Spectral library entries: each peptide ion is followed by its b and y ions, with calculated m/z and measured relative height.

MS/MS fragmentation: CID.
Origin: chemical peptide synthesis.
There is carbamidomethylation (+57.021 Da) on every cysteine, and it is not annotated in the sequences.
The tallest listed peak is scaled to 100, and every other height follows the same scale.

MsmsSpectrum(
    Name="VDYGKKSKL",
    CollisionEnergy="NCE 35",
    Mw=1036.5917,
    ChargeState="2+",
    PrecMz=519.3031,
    ms2=[(215.1026, 3, "b(2)"), (282.1448, 1, "b(5)^2"), (347.2289, 17, "y(3)"), (389.7083, 1, "b(7)^2"), (412.2554, 100, "y(7)^2"), (453.7558, 53, "b(8)^2"), (469.7689, 26, "y(8)^2"), (475.3239, 5, "y(4)"), (563.2824, 1, "b(5)"), (603.4188, 2, "y(5)"), (660.4403, 9, "y(6)"), (823.5036, 7, "y(7)"), (938.5306, 3, "y(8)")]
)

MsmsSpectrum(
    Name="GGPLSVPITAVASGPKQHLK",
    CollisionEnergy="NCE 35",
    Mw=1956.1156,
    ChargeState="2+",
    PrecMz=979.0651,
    ms2=[(325.1870, 1, "b(4)"), (397.2558, 2, "y(3)"), (412.2191, 1, "b(5)"), (511.2875, 4, "b(6)"), (525.3143, 2, "y(4)"), (532.8142, 2, "y(10)^2"), (608.3402, 1, "b(7)"), (618.8566, 1, "y(12)^2"), (653.4093, 1, "y(5)"), (716.9116, 1, "b(16)^2"), (721.4243, 3, "b(8)"), (723.9250, 37, "y(14)^2"), (750.4621, 6, "y(6)"), (773.4592, 11, "y(15)^2"), (807.4835, 11, "y(7)"), (816.9752, 9, "y(16)^2"), (822.4720, 2, "b(9)"), (849.4703, 10, "b(18)^2"), (873.5173, 3, "y(17)^2"), (893.5091, 3, "b(10)"), (894.5156, 17, "y(8)"), (906.0123, 14, "b(19)^2"), (922.0436, 16, "y(18)^2"), (950.5544, 3, "y(19)^2"), (965.5527, 16, "y(9)"), (992.5775, 1, "b(11)"), (1063.6146, 2, "b(12)"), (1064.6211, 12, "y(10)"), (1135.6582, 8, "y(11)"), (1150.6466, 2, "b(13)"), (1236.7059, 9, "y(12)"), (1349.7899, 2, "y(13)"), (1432.8158, 2, "b(16)"), (1446.8428, 100, "y(14)"), (1545.9111, 3, "y(15)"), (1560.8744, 2, "b(17)"), (1632.9431, 3, "y(16)")]
)

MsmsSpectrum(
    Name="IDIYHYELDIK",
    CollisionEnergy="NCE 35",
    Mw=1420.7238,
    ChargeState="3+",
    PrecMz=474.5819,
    ms2=[(147.1128, 4, "y(1)"), (229.1183, 18, "b(2)"), (244.6576, 2, "y(4)^2"), (260.1969, 41, "y(2)"), (309.1789, 2, "y(5)^2"), (342.2024, 6, "b(3)"), (375.2238, 6, "y(3)"), (390.7105, 5, "y(6)^2"), (403.1976, 6, "b(6)^2"), (459.2400, 15, "y(7)^2"), (467.7189, 5, "b(7)^2"), (488.3079, 2, "y(4)"), (524.2609, 5, "b(8)^2"), (540.7717, 15, "y(8)^2"), (581.7744, 28, "b(9)^2"), (597.3137, 59, "y(9)^2"), (617.3505, 7, "y(5)"), (638.3164, 5, "b(10)^2"), (642.3246, 2, "b(5)"), (654.8271, 100, "y(10)^2"), (780.4138, 3, "y(6)"), (934.4305, 9, "b(7)")]
)

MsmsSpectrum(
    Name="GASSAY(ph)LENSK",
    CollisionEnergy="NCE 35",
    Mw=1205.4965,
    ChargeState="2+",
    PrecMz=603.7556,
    ms2=[(216.0979, 6, "b(3)"), (234.1448, 5, "y(2)"), (303.1299, 3, "b(4)"), (348.1878, 15, "y(3)"), (374.1670, 18, "b(5)"), (452.6942, 7, "y(7)^2"), (477.2303, 14, "y(4)"), (496.2102, 27, "y(8)^2"), (539.7263, 100, "y(9)^2"), (575.2448, 2, "y(10)^2"), (590.3144, 26, "y(5)"), (617.1967, 5, "b(6)"), (730.2808, 8, "b(7)"), (833.3441, 95, "y(6)"), (859.3234, 12, "b(8)"), (904.3812, 41, "y(7)"), (973.3663, 9, "b(9)"), (991.4132, 26, "y(8)"), (1060.3983, 4, "b(10)"), (1078.4452, 5, "y(9)")]
)

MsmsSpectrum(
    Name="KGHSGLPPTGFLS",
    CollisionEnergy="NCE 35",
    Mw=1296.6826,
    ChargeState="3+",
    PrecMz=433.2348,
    ms2=[(205.6110, 1, "b(4)^2"), (219.1339, 4, "y(2)"), (290.6637, 11, "b(6)^2"), (339.1901, 7, "b(7)^2"), (366.2024, 2, "y(3)"), (387.7165, 2, "b(8)^2"), (410.2146, 2, "b(4)"), (466.7511, 2, "b(10)^2"), (467.2361, 1, "b(5)"), (524.2715, 1, "y(5)"), (540.2853, 63, "b(11)^2"), (556.7904, 3, "y(11)^2"), (580.3202, 11, "b(6)"), (596.8273, 100, "b(12)^2"), (621.3243, 6, "y(6)")]
)

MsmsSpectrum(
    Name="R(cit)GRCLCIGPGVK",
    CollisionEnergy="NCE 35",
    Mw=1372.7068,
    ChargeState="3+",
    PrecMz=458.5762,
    ms2=[(147.1128, 7, "y(1)"), (229.1421, 3, "y(5)^2"), (246.1812, 6, "y(2)"), (266.1265, 11, "b(4)^2"), (285.6841, 10, "y(6)^2"), (303.2027, 4, "y(3)"), (322.6685, 33, "b(5)^2"), (365.6995, 28, "y(7)^2"), (371.2150, 7, "b(3)"), (400.2554, 18, "y(4)"), (402.6838, 58, "b(6)^2"), (422.2415, 25, "y(8)^2"), (487.7366, 15, "b(8)^2"), (502.2568, 6, "y(9)^2"), (531.2456, 31, "b(4)"), (564.7737, 5, "b(10)^2"), (570.3610, 100, "y(6)"), (580.3074, 5, "y(10)^2"), (614.3079, 36, "b(11)^2"), (644.3297, 22, "b(5)"), (730.3916, 73, "y(7)"), (804.3604, 17, "b(6)"), (843.4757, 3, "y(8)"), (1003.5063, 1, "y(9)")]
)

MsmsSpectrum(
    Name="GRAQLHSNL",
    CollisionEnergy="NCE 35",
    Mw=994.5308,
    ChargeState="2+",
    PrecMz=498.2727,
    ms2=[(214.1299, 3, "b(2)"), (235.6215, 21, "y(4)^2"), (246.1448, 7, "y(2)"), (332.1879, 48, "b(6)^2"), (333.1768, 24, "y(3)"), (375.7039, 66, "b(7)^2"), (413.2256, 21, "b(4)"), (470.2358, 31, "y(4)"), (526.3096, 55, "b(5)"), (583.3198, 7, "y(5)"), (663.3685, 100, "b(6)"), (750.4006, 24, "b(7)"), (782.4155, 3, "y(7)")]
)

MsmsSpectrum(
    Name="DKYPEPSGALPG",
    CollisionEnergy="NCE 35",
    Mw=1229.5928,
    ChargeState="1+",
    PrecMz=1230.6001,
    ms2=[(598.3195, 13, "y(7)"), (633.2878, 3, "b(5)"), (817.3727, 3, "b(7)"), (824.4149, 28, "y(9)"), (874.3941, 3, "b(8)"), (945.4312, 15, "b(9)"), (987.4782, 16, "y(10)"), (1058.5153, 100, "b(10)"), (1115.5731, 22, "y(11)"), (1155.5681, 4, "b(11)")]
)